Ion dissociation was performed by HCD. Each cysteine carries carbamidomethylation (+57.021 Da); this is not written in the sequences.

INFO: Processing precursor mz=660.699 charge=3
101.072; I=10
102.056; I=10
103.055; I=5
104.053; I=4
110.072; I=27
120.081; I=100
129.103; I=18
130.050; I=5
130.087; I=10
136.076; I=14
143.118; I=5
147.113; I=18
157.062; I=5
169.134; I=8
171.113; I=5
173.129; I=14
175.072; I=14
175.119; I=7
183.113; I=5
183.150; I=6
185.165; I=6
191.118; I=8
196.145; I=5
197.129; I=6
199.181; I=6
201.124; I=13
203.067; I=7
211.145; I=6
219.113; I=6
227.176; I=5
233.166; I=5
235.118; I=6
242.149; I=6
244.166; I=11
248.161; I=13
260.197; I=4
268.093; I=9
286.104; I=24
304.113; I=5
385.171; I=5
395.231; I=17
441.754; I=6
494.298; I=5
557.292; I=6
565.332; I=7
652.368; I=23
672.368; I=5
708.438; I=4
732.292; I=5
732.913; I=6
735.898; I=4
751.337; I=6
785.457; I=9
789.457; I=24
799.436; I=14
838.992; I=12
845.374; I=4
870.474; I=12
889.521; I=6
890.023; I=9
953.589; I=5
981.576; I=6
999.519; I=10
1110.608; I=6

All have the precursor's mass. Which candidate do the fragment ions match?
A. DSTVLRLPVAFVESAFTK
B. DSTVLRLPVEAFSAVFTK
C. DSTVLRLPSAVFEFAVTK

(B)

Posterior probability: 99%
Interpreted peaks: 147.113 (y1) | 248.161 (y2) | 395.231 (y3) | 494.298 (y4) | 565.332 (y5) | 652.368 (y6) | 799.436 (y7) | 870.474 (y8) | 999.519 (y9) | 732.913 (y13²⁺) | 789.457 (y14²⁺) | 838.992 (y15²⁺) | 889.521 (y16²⁺) | 203.067 (b2) | 304.113 (b3) | 672.368 (b6) | 785.457 (b7) | 441.754 (b8²⁺) | 981.576 (b9) | 1110.608 (b10) | 129.103 (y1-H2O) | 130.087 (y1-NH3) | 286.104 (b3-H2O) | 385.171 (b4-H2O) | 175.072 (a2) | 143.118 (internal AV-CO) | 169.134 (internal PV-CO) | 171.113 (internal AV) | 173.129 (internal TV-CO) | 183.113 (internal TV-H2O) | 183.150 (internal LP-CO) | 191.118 (internal AF-CO) | 197.129 (internal PV) | 201.124 (internal TV) | 211.145 (internal LP) | 219.113 (internal AF) | 102.056 (immonium E) | 120.081 (immonium F) | 890.023 (y16²⁺ isotope)